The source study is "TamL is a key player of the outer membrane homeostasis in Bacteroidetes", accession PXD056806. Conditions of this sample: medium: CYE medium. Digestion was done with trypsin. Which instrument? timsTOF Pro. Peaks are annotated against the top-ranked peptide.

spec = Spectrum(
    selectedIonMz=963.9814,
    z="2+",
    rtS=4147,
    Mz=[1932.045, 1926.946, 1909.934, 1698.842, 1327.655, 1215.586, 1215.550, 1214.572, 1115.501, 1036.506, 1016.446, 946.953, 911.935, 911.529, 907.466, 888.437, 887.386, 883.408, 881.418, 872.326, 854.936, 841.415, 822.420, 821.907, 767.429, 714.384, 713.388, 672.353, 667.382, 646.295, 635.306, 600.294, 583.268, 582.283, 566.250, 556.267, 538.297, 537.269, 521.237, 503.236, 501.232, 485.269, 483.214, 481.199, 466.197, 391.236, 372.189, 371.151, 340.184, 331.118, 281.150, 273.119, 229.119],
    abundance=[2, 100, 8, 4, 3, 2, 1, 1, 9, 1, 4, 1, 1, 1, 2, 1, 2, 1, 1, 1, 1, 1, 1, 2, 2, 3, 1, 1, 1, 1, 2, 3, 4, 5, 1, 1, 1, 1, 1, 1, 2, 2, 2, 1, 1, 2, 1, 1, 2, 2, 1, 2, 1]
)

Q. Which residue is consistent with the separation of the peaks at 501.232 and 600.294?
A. The interval measures 99.062 and matches valine (V), residue mass 99.068.

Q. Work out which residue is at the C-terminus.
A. Lysine, symbol K.

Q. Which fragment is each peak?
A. 391.24 = y3, 635.31 = y5, 887.39 = y7, 1016.45 = y8, 1115.50 = y9, 1214.57 = y10, 1327.66 = y11, 1698.84 = y15, 229.12 = b2, 501.23 = b5, 600.29 = b6, 713.39 = b7, 911.53 = b9, 841.42 = y15-NH3++, 483.21 = b5-H2O, 582.28 = b6-H2O, 583.27 = b6-NH3, 1926.95 = precursor, 273.12 = internal GNT, 372.19 = internal GNTV, 1215.59 = y10 iso1

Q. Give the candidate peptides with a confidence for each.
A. {"DLGNTVIVVEHDEDIMK": 0.99}

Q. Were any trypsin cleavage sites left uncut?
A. No, none.

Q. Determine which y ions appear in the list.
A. y3, y5, y7, y8, y9, y10, y11 and y15.

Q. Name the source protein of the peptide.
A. UvrABC system protein A (SAMN05444388_105175, A0A1M7BNG6), residues 527 to 543; the same sequence is also encoded elsewhere (other genes: 1).